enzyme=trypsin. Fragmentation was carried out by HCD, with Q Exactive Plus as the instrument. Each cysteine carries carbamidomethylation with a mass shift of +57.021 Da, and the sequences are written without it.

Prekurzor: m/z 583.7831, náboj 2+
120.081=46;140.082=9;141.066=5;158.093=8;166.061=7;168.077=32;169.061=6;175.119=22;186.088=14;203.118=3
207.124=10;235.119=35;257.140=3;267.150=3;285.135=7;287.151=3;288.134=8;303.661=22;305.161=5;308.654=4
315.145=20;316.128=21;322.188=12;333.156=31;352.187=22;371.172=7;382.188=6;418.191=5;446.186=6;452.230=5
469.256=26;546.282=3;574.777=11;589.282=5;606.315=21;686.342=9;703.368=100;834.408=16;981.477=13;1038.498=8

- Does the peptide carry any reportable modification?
  No, none.

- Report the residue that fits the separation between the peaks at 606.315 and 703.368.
  The separation is 97.053, consistent with proline (P) at residue mass 97.053.

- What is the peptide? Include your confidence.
  QGFMPHFFR
Confidence in the match: confident

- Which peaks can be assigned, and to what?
  y1 +R	175.119
y2 +F	322.188
y3 +F	469.256
y4 +H	606.315
y4++	303.661
y5 +P	703.368
y5++	352.187
y6 +M	834.408
y7 +F	981.477
y8 +G	1038.498
b2 +QG	186.088
b3 +F	333.156
y3-NH3	452.230
y4-NH3	589.282
y5-NH3	686.342
b2-H2O	168.077
b2-NH3	169.061
b3-H2O	315.145
b3-NH3	316.128
b4-H2O	446.186
a2	158.093
a3	305.161
precursor-H2O++	574.777
int. PH-CO	207.124
int. PH	235.119
int. HF-CO	257.140
int. HF	285.135
int. PHF	382.188
immonium F	120.081

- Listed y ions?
  y1, y2, y3, y4, y5, y6, y7 and y8.

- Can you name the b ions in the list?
  b2 and b3.